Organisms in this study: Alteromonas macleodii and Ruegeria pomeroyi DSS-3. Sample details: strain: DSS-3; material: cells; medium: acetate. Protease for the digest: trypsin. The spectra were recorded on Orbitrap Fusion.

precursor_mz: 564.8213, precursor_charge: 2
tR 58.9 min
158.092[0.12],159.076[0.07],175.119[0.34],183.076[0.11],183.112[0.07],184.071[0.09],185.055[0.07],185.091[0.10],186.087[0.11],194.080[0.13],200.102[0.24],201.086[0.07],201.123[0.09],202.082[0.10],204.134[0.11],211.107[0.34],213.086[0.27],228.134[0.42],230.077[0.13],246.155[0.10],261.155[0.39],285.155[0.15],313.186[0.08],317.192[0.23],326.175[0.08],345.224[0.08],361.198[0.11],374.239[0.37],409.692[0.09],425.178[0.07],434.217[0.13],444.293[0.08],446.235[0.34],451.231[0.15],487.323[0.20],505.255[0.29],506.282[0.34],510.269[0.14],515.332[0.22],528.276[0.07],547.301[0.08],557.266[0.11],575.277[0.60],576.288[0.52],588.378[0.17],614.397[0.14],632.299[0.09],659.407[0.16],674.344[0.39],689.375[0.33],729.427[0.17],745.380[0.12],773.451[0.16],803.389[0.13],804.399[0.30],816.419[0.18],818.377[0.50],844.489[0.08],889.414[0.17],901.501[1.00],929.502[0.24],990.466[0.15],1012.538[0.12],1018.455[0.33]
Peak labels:
204.134,y2
211.107,b2-NH3
228.134,b2
261.155,y3
285.155,b3
374.239,y4
487.323,y5
506.282,y11-H2O++
659.407,y7
773.451,y8
844.489,y9
901.501,y10
1012.538,y11-NH3
Putative peptide: VQGANATLLGGK (very high)
Modified residues: none
Share of listed intensity explained: 30%
Bond coverage: 8 of 11
From protein: Porin domain-containing protein (SPO2610, Q5LQ85)
Location: 158-169
Another precursor seems to contribute: NDPDLAAGMAR (2+, m/z 565.77): y1 175.119, b2 230.077, y2 246.155, y4 434.217, y5 505.255, y6 576.288, y7 689.375, y8 804.399